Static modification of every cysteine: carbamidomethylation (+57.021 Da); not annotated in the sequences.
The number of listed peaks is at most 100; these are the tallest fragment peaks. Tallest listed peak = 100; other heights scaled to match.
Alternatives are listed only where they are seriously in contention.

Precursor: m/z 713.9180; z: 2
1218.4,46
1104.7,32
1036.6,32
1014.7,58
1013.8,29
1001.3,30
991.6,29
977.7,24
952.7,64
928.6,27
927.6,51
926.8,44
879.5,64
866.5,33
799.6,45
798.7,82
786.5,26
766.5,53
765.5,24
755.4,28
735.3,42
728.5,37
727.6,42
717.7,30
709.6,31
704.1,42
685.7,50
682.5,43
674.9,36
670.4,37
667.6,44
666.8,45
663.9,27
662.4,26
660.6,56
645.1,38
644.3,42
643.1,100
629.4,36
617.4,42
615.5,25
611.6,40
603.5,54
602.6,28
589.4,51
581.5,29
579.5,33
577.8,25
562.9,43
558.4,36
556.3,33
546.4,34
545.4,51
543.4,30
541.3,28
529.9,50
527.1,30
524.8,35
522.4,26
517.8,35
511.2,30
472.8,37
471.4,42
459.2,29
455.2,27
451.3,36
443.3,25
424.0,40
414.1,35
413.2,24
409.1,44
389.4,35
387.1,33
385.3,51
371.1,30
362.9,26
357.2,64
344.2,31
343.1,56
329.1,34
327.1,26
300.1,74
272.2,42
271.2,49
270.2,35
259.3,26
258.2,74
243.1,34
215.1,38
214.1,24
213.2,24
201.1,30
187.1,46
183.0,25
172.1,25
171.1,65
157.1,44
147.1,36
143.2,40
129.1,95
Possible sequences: {"(carb)-LGEASGAALALGLLK": "very likely, 90%"}
Elemental formula: C63H111N17O20; Theoretical neutral mass: 1425.8191 Da; Precursor mass error: +1.6 ppm; Share of listed intensity explained: 17%; Bond coverage: 10 of 14; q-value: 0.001
Peak annotations:
129.1  a1 or y1-H2O
147.1  y1
157.1  b1
214.1  b2
343.1  b3
413.2  y4-NH3
414.1  b4
543.4  y5
558.4  b6
629.4  b7
727.6  y7
798.7  y8
799.6  y8 iso1
926.8  y10
1013.8  y11

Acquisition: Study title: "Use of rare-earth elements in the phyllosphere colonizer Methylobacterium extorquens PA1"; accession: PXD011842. Taxonomy: Methylorubrum extorquens PA1. Sample conditions: strain: PA1; material: bacterial cells. Enzyme used for proteolysis: trypsin. Instrument used: Orbitrap Fusion. Fragmentation used: HCD. Fragment masses are of low resolution, good to about 0.5 m/z.